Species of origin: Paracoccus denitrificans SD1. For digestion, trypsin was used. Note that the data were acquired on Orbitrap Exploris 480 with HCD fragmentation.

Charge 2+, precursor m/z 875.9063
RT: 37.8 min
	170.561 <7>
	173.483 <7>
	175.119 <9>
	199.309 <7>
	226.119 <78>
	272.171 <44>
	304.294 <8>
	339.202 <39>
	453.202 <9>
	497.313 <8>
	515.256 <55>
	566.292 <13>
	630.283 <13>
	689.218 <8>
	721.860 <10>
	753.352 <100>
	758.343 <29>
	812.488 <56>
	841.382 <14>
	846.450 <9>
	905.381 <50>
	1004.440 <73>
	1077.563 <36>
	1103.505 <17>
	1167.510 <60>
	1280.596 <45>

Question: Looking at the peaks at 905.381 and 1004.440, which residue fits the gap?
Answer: The gap is 99.059, which matches valine (V), residue mass 99.068.

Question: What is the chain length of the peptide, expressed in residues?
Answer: A total of 17 residues.

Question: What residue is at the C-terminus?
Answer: Residue: arginine (R).

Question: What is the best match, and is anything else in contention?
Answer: SGTPQLYVM[Oxidation]GAN[Deamidated]GGEPR - 0.99

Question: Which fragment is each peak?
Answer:
y1	175.12
int(PQ)	226.12
y2	272.17
int(PQL)	339.20
y5	515.26
b6-H2O	566.29
y6	630.28
y14 2+	753.35
y8	758.34
y9-CH4SO	841.38
y9	905.38
y10	1004.44
y11-CH4SO	1103.51
y11	1167.51
y12	1280.60

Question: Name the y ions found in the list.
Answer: y1, y2, y5, y6, y8, y9, y10, y11, y12 and y14.

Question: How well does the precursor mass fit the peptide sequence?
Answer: The calculated m/z is 875.9069, so the error is -0.7 ppm.

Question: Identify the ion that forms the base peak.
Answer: The ion y14 2+ accounts for m/z 753.352: the last 14 residues (PQLYVMGANGGEPR), charge 2+.